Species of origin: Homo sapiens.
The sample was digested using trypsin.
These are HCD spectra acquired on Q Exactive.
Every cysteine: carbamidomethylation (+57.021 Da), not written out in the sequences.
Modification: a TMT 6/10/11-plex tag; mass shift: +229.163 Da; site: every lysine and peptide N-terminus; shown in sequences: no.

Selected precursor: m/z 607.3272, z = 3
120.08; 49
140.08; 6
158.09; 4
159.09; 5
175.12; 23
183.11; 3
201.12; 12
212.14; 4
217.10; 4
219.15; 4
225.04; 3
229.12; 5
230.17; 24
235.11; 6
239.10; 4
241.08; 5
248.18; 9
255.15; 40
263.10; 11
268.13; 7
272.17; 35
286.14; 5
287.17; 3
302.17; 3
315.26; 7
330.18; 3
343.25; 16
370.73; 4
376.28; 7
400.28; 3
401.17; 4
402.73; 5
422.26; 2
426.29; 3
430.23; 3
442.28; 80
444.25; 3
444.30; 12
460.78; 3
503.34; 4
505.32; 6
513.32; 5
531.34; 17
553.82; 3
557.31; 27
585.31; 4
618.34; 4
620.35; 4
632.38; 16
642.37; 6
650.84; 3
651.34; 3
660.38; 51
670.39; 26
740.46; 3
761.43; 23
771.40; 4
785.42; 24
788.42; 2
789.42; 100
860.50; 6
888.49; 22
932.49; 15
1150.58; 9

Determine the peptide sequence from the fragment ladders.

Precursor m/z 607.3272, charge 3+, neutral mass 1818.960 Da.

y fragments, read from the C-terminus, starting with one water and one proton (19.018):
y1 175.12: +156.10 = R
y2 272.17: +97.05 = P
y4 442.28: +170.11 = a gap (could be A + V, or G + L/I, in either order)
y5 557.31: +115.03 = D
y6 670.39: +113.08 = L/I
y7 785.42: +115.03 = D
y8 932.49: +147.07 = F
From the last y ion to the whole peptide (MH+): 887.48 = a gap that this step does not resolve

b series, read from the N-terminus, beginning at a proton (1.007):
b1 343.25: +342.24 = L/I with the terminal +229.16
b2 444.30: +101.05 = T
b3 531.34: +87.04 = S
b4 660.38: +129.04 = E
b5 789.42: +129.04 = E
b6 888.49: +99.07 = V
b8 1150.58: +262.09 = a gap (could be D + F, or M + M, in either order)

Putting the steps together: LTSEEVFDLD[gap 170.11]PR. This is not a full sequence. I and L are not distinguished.

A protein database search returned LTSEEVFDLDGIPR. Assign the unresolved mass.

170.11 = GI (calculated 170.106)
Total: 1818.957 Da calculated, 1818.960 Da from the precursor.

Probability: 99%
Peak annotations: b5 789.42, y4 442.28, b4 660.38, imm. F 120.08, y2-NH3 255.15, y2 272.17, y5 557.31, y6 670.39, y7 785.42, intact tag 230.17, a5 761.43, y1 175.12, b6 888.49, b3 531.34, b1 343.25, a4 632.38, y8 932.49, int EV-CO 201.12, b2 444.30, int FD 263.10, b8 1150.58, a1 315.26, b4-H2O 642.37, a6 860.50, int FD-CO 235.11, int EV 229.12, b3-H2O 513.32, int LDG 286.14, y1-NH3 158.09, int DLDG 401.17, a3 503.34, b2-H2O 426.29